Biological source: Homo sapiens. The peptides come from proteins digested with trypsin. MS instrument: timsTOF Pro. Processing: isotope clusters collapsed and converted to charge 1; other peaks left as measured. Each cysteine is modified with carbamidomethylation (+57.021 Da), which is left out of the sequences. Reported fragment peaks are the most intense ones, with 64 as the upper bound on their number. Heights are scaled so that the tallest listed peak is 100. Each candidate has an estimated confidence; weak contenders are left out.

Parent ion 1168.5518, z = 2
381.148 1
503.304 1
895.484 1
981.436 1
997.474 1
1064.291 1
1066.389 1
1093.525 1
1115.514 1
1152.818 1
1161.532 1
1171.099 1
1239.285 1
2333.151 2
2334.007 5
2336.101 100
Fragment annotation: b3 at 381.148, precursor at 2336.101
First choice: HNEVWHLVGITSWGEGCAQR
Chance of being right: 60%
Could also be: n/a